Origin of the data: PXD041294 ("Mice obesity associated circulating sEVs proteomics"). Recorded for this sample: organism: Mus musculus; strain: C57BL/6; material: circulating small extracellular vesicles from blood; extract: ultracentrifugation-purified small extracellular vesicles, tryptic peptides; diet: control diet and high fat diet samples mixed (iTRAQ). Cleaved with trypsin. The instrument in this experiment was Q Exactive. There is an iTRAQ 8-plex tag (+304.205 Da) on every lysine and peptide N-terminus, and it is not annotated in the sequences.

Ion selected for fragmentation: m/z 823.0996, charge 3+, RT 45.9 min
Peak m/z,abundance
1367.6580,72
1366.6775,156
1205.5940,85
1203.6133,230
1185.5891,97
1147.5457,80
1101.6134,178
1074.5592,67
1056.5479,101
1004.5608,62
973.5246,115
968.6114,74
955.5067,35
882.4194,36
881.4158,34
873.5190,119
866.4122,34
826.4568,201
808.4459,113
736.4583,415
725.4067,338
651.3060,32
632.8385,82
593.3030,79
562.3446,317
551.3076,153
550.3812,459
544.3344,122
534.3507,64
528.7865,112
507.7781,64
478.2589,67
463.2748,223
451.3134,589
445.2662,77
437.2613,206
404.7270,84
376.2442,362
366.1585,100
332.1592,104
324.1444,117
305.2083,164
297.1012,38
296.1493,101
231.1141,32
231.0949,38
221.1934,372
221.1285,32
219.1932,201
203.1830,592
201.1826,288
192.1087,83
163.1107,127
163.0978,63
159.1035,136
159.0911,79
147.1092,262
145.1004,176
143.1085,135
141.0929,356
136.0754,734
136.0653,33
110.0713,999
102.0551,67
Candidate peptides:
* ASVYTFTEYPMHWVK - confident
Modifications: only the fixed ones
Elemental formula: C103[13C]14H171N25[15N]2O29S
Mass error: -3.9 ppm
Cleavages seen: 14 of 14
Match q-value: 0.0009
Order taken from the database: none
Peak annotations: y1 = 451.3134; y2 = 550.3812; y3 = 736.4583; y4 = 873.5190; y4++ = 437.2613; y5 = 1004.5608; y6 = 1101.6134; y6++ = 551.3076; y7++ = 632.8385; b1 = 376.2442; b2 = 463.2748; b3 = 562.3446; b4 = 725.4067; b5 = 826.4568; b6 = 973.5246; b7 = 1074.5592; b8 = 1203.6133; b9 = 1366.6775; b12++ = 866.4122; b2-H2O = 445.2662; b3-H2O = 544.3344; b5-H2O = 808.4459; b6-H2O = 955.5067; b7-H2O = 1056.5479; b8-H2O = 1185.5891; a3 = 534.3507; internal TE = 231.0949; internal HW-CO = 296.1493; internal HW = 324.1444; internal PMH = 366.1585; immonium E = 102.0551; immonium H = 110.0713; immonium Y = 136.0754; immonium W = 159.0911; intact tag = 305.2083